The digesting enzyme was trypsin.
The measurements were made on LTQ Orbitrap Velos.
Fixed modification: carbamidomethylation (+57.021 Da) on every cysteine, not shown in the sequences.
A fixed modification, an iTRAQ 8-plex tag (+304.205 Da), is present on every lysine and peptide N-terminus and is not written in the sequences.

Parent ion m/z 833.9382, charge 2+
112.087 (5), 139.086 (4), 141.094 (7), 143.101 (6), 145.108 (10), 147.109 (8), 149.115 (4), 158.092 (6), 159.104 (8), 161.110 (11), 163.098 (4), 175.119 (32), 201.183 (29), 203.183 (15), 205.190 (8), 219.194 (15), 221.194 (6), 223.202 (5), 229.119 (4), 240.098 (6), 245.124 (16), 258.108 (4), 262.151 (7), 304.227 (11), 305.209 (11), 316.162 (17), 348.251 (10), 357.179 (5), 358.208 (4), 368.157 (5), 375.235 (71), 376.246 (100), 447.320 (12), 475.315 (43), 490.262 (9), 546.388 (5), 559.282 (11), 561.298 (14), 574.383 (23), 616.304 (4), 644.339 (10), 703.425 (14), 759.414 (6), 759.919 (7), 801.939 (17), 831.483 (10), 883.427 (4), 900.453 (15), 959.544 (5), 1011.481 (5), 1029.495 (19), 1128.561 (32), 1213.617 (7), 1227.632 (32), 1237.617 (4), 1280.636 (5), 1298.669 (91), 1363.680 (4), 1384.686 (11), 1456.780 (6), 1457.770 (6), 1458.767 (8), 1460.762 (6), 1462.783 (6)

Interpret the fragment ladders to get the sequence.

The precursor's neutral mass is 1665.862 Da, given m/z 833.9382 and charge 2+.

Reading the y ions from the C-terminus, with water plus a proton (19.018) as the start:
y1 175.119: +156.101 = R
y2 262.151: +87.032 = S
y3 375.235: +113.084 = L/I
y4 490.262: +115.027 = D
y5 561.298: +71.036 = A
Last y -> MH+ (whole peptide): 1105.57 = a gap (residues unknown)

b ladder, read from the N-terminal end, beginning with a proton (1.007):
b1 376.246: +375.239 = A with the terminal +304.21
b2 475.315: +99.069 = V
b3 574.383: +99.068 = V
b4 703.425: +129.042 = E
b5 831.483: +128.058 = Q
b6 959.544: +128.061 = Q

b 959.544 plus y 561.298 differs from the neutral mass plus two protons by 147.03 = M(+15.99)

The peptide AVVEQQM[Oxidation]ADLSR is the match, with a theoretical mass of 1665.866 Da. The masses do not tell L from I, so that choice is not read from the ladders.

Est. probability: 0.99
Matched peaks: b(1) = 376.246; y(3) = 375.235; b(2) = 475.315; y(11)-CH4SO = 1227.632; y(10)-CH4SO = 1128.561; y(1) = 175.119; b(3) = 574.383; y(9)-CH4SO = 1029.495; parent-CH4SO++ = 801.939; y(2)-NH3 = 245.124; y(8)-CH4SO = 900.453; y(5) = 561.298; b(4) = 703.425; a(2) = 447.320; y(6)-CH4SO = 644.339; b(5) = 831.483; a(1) = 348.251; y(4) = 490.262; y(2) = 262.151; int EQ-H2O = 240.098; y(1)-NH3 = 158.092; a(3) = 546.388; int VEQ = 357.179; b(6) = 959.544; imm(R-NH3) = 112.087; y(3)-NH3 = 358.208; int EQ = 258.108; int VE = 229.119